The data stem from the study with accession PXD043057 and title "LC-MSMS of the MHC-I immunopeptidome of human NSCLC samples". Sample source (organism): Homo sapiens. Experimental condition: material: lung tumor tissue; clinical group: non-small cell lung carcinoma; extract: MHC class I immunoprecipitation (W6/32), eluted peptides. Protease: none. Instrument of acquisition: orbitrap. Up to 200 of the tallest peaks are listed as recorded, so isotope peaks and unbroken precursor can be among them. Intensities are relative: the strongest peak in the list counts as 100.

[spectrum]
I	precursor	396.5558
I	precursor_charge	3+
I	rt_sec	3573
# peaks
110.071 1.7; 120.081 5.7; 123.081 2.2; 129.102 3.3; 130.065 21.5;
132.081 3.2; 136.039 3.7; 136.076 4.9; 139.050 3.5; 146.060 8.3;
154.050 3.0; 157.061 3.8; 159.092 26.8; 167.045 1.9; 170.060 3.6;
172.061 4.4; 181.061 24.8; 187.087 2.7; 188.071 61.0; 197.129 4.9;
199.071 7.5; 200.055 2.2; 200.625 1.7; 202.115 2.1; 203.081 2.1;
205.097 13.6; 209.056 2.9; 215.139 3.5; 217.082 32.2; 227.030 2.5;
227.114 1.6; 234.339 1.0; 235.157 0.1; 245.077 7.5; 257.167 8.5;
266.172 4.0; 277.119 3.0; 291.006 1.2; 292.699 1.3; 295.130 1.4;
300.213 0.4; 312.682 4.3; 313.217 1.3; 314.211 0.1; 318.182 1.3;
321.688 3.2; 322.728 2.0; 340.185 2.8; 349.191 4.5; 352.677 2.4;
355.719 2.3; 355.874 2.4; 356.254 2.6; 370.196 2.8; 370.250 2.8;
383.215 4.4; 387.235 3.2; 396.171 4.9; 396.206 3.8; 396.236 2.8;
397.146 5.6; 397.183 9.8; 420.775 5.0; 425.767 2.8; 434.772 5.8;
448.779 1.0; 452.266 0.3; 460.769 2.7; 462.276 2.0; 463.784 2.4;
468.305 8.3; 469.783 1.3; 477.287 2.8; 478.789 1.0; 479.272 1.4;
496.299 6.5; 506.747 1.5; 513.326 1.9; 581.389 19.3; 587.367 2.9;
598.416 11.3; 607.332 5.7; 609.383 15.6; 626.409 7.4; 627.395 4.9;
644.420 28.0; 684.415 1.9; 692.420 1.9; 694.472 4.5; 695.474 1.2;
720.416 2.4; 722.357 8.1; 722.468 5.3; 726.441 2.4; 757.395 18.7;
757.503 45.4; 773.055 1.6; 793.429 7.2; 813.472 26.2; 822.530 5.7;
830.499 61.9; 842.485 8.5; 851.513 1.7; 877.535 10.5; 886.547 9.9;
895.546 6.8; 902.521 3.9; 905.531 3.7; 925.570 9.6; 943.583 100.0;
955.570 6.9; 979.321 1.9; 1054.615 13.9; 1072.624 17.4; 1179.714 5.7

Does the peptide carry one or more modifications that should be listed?
No.

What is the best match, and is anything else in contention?
DEISRRLIW
Est. probability: 99%

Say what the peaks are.
Imm-W 159.09
y1-H2O+ 187.09
y1+ 205.10
a2+ 217.08
b2+ 245.08
y2+ 318.18
b6-H2O++ 370.20
y7-NH3++ 463.78
internal ISRR 513.33
y4+ 587.37
y5-NH3+ 726.44
b6+ 757.40
y6-NH3+ 813.47
y6+ 830.50
y7-H2O+ 925.57
y7+ 943.58
y8-H2O+ 1054.62
y8+ 1072.62

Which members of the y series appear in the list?
y1, y2, y4, y6, y7 and y8.

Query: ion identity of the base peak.
m/z 943.583 is y7+: the last 7 residues (ISRRLIW), charge 1+.